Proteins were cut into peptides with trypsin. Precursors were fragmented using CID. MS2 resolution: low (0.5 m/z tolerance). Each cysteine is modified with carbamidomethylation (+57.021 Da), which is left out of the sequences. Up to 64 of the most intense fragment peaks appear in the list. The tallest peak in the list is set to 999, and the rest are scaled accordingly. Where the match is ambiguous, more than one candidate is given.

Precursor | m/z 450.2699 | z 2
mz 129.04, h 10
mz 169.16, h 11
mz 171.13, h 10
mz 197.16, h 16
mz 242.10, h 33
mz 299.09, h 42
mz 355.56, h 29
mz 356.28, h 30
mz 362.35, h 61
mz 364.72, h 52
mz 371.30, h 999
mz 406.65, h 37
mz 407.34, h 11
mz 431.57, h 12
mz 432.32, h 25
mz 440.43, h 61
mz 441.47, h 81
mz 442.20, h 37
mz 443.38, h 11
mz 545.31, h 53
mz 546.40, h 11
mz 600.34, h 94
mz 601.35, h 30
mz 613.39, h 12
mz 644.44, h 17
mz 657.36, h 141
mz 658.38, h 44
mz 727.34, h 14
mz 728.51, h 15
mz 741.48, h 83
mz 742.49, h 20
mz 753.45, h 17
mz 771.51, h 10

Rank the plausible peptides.
SAPVLREK - secure

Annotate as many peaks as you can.
  362.35 y6-18(2+)
  371.30 y6(2+)
  432.32 y3
  441.47 precursor-18(2+)
  545.31 y4
  546.40 y4 M+1
  741.48 y6
  742.49 y6 M+1
  753.45 b7

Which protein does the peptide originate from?
Anti-sigma-B factor antagonist (rsbV, P17903), residues 26 to 33.

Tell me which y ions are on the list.
y3, y4 and y6.

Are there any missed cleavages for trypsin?
1: after R6.